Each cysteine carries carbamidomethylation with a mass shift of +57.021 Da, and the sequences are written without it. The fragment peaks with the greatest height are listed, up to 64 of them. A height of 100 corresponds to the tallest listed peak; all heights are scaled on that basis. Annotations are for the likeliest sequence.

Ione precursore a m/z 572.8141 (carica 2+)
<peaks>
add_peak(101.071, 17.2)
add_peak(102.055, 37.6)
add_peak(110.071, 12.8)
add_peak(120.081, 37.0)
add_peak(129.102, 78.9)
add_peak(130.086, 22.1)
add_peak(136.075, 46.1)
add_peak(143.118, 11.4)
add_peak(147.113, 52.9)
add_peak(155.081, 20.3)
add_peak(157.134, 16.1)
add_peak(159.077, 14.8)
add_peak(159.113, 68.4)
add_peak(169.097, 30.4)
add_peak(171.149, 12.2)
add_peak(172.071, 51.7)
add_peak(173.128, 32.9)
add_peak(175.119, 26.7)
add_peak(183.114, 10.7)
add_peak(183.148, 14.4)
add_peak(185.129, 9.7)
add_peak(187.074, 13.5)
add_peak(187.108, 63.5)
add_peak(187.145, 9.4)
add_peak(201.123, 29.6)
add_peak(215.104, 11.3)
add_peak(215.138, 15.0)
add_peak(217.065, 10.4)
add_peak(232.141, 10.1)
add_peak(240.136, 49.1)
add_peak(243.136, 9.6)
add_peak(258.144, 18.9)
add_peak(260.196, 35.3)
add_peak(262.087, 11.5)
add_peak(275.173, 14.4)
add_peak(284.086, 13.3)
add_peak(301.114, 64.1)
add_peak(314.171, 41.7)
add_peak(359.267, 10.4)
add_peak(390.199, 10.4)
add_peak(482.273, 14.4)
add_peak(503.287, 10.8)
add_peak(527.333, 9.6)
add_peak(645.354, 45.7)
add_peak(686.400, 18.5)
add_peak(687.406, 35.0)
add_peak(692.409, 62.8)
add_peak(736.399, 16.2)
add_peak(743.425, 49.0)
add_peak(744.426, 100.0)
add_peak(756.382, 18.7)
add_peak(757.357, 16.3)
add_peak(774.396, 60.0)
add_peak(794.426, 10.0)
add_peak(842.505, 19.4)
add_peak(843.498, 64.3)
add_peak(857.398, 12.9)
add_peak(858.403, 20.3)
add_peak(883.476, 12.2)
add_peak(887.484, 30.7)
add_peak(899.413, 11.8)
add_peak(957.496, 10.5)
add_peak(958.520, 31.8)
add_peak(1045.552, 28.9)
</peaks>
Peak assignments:
- 147.113: y1+ +K
- 275.173: y3+ +GA
- 390.199: y4+ +N(deam)
- 503.287: y5+ +I
- 645.354: y7+ +AA
- 774.396: y8+ +E
- 887.484: y9+ +L
- 958.520: y10+ +A
- 1045.552: y11+ +S
- 187.108: b2+ +VS
- 258.144: b3+ +A
- 129.102: y1-H2O+
- 130.086: y1-NH3+
- 201.123: y2-NH3+
- 756.382: y8-H2O+
- 169.097: b2-H2O+
- 240.136: b3-H2O+
- 159.113: a2+
- 314.171: ALE internal
- 102.055: immonium E
First choice: VSALEAAIN(deam)GAK
Match probability: 0.98
Chemical formula: C49H85N13O18
Calculated monoisotopic mass: 1143.6136 Da
Error: +0.1 ppm
Backbone bonds with an ion: 9 of 11

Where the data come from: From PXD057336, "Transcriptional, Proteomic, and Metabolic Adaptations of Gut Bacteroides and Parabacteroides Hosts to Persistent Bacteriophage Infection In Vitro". Digest: trypsin. Acquisition details: instrument Orbitrap Exploris 480, fragmentation HCD.